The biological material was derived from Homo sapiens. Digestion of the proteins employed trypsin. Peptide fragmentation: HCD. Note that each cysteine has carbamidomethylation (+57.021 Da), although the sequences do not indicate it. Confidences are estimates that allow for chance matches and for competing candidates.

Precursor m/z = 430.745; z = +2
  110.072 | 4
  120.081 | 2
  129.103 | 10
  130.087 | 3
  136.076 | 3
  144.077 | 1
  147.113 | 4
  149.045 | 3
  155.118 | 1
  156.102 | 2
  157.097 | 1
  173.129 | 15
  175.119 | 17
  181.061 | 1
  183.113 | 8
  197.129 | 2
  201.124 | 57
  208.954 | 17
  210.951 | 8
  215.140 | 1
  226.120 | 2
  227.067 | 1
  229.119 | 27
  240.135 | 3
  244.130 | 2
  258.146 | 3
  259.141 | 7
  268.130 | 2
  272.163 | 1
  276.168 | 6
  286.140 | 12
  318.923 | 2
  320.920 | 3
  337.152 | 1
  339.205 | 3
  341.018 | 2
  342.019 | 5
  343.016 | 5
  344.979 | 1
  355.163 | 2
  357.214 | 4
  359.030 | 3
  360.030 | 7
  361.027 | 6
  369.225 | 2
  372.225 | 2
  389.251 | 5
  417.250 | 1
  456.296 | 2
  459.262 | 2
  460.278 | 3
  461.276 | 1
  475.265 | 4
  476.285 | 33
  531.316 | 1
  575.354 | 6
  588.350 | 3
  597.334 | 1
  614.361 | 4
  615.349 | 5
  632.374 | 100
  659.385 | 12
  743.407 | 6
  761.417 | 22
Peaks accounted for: y1 +R 175.12 | y2 +T 276.17 | y3 +I 389.25 | y4 +S 476.29 | y5 +V 575.35 | y6 +G 632.37 | y7 +Q[Deamidated] 761.42 | b2 +VQ[Deamidated] 229.12 | b3 +G 286.14 | y2-NH3 259.14 | y3-NH3 372.23 | y4-NH3 459.26 | y6-H2O 614.36 | y6-NH3 615.35 | y7-H2O 743.41 | b3-H2O 268.13 | a2 201.12 | a3 258.15 | GV-CO internal 129.10 | GV internal 157.10 | IT-H2O internal 197.13 | IT internal 215.14 | GVS-H2O internal 226.12 | GVS internal 244.13 | GVSI internal 357.21
Candidate sequences:
1) VQ[Deamidated]GVSITR, 0.99
Chemical formula: C36H65N11O13
Intensity explained: 70%
Cleavages seen: 7 of 7
Protein: Interleukin-1 receptor-associated kinase-like 2 (IRAK2, O43187)
Location: 51-58
Neutral mass: 859.475 Da
Residues whose order the peaks leave open: none